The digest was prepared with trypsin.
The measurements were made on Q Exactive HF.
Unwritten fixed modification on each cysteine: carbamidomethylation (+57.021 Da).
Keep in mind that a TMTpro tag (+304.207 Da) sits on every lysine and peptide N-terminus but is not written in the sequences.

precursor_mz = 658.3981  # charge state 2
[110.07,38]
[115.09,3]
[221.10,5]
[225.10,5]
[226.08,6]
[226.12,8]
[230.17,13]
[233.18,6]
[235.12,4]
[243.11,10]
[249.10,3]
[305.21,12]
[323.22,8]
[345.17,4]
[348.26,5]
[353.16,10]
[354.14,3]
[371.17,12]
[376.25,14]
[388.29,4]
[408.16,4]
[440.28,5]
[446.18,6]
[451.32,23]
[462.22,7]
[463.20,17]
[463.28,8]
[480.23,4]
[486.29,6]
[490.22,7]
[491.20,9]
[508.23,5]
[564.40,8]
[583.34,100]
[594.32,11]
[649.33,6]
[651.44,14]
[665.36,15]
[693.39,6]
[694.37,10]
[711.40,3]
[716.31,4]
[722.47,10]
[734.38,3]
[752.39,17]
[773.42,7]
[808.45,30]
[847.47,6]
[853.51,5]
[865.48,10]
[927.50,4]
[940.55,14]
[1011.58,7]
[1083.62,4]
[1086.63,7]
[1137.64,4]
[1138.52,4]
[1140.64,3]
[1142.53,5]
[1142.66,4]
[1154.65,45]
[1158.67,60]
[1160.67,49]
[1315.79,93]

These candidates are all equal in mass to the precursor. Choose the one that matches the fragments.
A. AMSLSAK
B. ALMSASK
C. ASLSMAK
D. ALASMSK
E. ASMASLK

E fits best. Compare the matched b and y ions: 6 for A, 4 for B, 6 for C, 4 for D and 12 for E.

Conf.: 0.99
Peak assignments:
1315.79 → prec
451.32 → y1
752.39 → b5
665.36 → b4
651.44 → y3
376.25 → b1
940.55 → y6
305.21 → whole tag
594.32 → b3
865.48 → b6
722.47 → y4
463.28 → b2
564.40 → y2
847.47 → b6-H2O
348.26 → a1
853.51 → y5
734.38 → b5-H2O